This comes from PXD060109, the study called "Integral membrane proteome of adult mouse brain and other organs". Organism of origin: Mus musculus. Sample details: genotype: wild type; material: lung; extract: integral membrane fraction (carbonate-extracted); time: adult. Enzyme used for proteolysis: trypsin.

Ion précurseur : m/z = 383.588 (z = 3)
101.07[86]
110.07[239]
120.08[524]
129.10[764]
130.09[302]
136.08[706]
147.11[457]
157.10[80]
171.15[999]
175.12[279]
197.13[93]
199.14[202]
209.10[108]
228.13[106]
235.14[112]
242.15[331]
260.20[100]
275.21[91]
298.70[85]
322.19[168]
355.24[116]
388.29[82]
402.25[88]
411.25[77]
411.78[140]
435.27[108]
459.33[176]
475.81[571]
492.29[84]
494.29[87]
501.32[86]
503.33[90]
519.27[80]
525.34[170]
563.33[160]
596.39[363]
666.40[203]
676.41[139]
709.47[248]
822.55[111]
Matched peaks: 147.11: y1, 275.21: y2, 388.29: y3, 459.33: y4, 596.39: y5, 298.70: y5^2, 709.47: y6, 355.24: y6^2, 411.78: y7^2, 475.81: y9^2, 525.34: y10^2, 199.14: b2, 129.10: y1-H2O, 130.09: y1-NH3, 171.15: a2, 157.10: int VG, 209.10: int HA, 228.13: int VGA, 242.15: int GAL, 322.19: int LHA, 435.27: int ALLH, 110.07: imm H
Proposed sequence: VVGALLHALKK [99%]
Modifications: none | Formula: C54H97N15O12 | Explained intensity: 66% | Source protein: Protein 4.2 (Epb42, P49222) | Protein positions: 214-224 | Observed mass: 1147.742 Da | Residues whose order the peaks leave open: G3-A4